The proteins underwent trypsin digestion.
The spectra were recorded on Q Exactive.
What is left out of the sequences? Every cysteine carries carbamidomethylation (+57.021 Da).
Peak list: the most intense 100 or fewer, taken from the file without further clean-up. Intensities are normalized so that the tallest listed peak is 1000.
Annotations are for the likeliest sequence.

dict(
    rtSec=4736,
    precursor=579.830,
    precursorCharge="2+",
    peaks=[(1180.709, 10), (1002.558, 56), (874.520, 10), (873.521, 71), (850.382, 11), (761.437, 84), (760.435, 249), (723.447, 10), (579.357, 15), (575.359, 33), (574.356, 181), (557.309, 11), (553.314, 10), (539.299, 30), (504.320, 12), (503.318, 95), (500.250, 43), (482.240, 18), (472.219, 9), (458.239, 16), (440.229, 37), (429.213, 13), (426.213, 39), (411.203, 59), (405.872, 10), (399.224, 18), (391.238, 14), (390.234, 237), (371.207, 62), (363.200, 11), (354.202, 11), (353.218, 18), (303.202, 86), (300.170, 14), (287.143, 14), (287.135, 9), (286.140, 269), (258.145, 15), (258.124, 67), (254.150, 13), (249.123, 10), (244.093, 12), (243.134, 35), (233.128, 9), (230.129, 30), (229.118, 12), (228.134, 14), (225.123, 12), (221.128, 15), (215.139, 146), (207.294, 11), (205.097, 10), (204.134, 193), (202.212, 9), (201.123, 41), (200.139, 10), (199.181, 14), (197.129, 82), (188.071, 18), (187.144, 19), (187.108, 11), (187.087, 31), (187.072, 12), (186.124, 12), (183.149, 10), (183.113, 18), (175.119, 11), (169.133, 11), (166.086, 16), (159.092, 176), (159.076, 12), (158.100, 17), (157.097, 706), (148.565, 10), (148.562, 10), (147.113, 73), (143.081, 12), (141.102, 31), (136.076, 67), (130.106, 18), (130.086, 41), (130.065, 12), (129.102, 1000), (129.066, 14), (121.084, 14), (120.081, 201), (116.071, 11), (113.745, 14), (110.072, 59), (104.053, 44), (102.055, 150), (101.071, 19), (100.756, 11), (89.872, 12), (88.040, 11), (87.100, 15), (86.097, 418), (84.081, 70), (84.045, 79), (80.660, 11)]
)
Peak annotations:
mz,ion
147.113,y1
204.134,y2
303.202,y3
390.234,y4
503.318,y5
574.356,y6
760.435,y7
873.521,y8
1002.558,y9
157.097,b2
286.140,b3
399.224,b4
130.086,y1-NH3
186.124,y2-H2O
187.108,y2-NH3
129.102,a2
258.145,a3
183.113,int(IS-H2O)
201.123,int(IS)
215.139,int(EI-CO)
225.123,int(EI-H2O)
229.118,int(VE)
230.129,int(WA-CO)
243.134,int(EI)
258.124,int(WA)
300.170,int(IW)
371.207,int(IWA)
411.203,int(EIW-H2O)
429.213,int(EIW)
458.239,int(WAIS)
500.250,int(EIWA)
84.045,imm(E-H2O)
84.081,imm(K-NH3)
86.097,imm(L/I)
102.055,imm(E)
159.092,imm(W)
87.100,imm(L/I) isotope
130.106,a2 isotope
158.100,b2 isotope
287.143,b3 isotope
391.238,y4 isotope
504.320,y5 isotope
575.359,y6 isotope
761.437,y7 isotope
874.520,y8 isotope
Leading candidate: GVEIWAISVGK (0.99)
Modified residues: none | Elemental formula: C54H87N13O15 | Calculated mass: 1157.6445 Da | Explained intensity: 81% | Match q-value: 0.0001 | Precursor neutral mass: 1157.645 Da